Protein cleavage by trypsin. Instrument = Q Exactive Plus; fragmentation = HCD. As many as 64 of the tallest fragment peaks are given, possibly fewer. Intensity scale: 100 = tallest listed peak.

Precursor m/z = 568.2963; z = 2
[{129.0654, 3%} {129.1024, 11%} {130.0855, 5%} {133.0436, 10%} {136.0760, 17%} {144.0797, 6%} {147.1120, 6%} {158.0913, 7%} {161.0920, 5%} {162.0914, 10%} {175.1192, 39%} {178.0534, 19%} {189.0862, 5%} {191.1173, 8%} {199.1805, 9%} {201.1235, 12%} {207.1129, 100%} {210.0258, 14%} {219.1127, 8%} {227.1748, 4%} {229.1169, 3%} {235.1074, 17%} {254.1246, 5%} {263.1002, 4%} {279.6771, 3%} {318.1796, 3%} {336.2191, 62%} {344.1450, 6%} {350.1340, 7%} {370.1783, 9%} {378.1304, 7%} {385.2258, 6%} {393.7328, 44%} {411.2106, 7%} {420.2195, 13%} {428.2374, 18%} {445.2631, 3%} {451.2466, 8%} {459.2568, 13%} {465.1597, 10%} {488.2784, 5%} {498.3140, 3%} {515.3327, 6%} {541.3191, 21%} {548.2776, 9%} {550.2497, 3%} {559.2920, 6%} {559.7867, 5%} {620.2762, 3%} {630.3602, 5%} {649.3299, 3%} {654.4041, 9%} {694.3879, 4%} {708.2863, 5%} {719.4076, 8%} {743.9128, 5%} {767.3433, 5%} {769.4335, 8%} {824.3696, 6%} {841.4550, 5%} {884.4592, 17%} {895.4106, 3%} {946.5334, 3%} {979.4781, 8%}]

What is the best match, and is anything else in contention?
#1 SFDDLINRR, 0.99

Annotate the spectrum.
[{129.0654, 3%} [unknown] {129.1024, 11%} [unknown] {130.0855, 5%} [unknown] {133.0436, 10%} [unknown] {136.0760, 17%} [unknown] {144.0797, 6%} [unknown] {147.1120, 6%} [unknown] {158.0913, 7%} [y1-NH3] {161.0920, 5%} [unknown] {162.0914, 10%} [unknown] {175.1192, 39%} [y1] {178.0534, 19%} [unknown] {189.0862, 5%} [unknown] {191.1173, 8%} [unknown] {199.1805, 9%} [int. LI-CO] {201.1235, 12%} [int. DL-CO] {207.1129, 100%} [a2] {210.0258, 14%} [unknown] {219.1127, 8%} [unknown] {227.1748, 4%} [int. LI] {229.1169, 3%} [int. DL] {235.1074, 17%} [b2] {254.1246, 5%} [unknown] {263.1002, 4%} [int. FD] {279.6771, 3%} [y4^2+] {318.1796, 3%} [unknown] {336.2191, 62%} [y5^2+] {344.1450, 6%} [int. DDL] {350.1340, 7%} [b3] {370.1783, 9%} [unknown] {378.1304, 7%} [int. FDD] {385.2258, 6%} [unknown] {393.7328, 44%} [y6^2+] {411.2106, 7%} [unknown] {420.2195, 13%} [unknown] {428.2374, 18%} [y3-NH3] {445.2631, 3%} [y3] {451.2466, 8%} [y7^2+] {459.2568, 13%} [unknown] {465.1597, 10%} [b4] {488.2784, 5%} [unknown] {498.3140, 3%} [unknown] {515.3327, 6%} [unknown] {541.3191, 21%} [y4-NH3] {548.2776, 9%} [unknown] {550.2497, 3%} [unknown] {559.2920, 6%} [precursor-H2O^2+] {559.7867, 5%} [precursor-NH3^2+] {620.2762, 3%} [unknown] {630.3602, 5%} [unknown] {649.3299, 3%} [unknown] {654.4041, 9%} [y5-NH3] {694.3879, 4%} [unknown] {708.2863, 5%} [unknown] {719.4076, 8%} [unknown] {743.9128, 5%} [unknown] {767.3433, 5%} [unknown] {769.4335, 8%} [y6-NH3] {824.3696, 6%} [unknown] {841.4550, 5%} [unknown] {884.4592, 17%} [y7-NH3] {895.4106, 3%} [unknown] {946.5334, 3%} [unknown] {979.4781, 8%} [unknown]]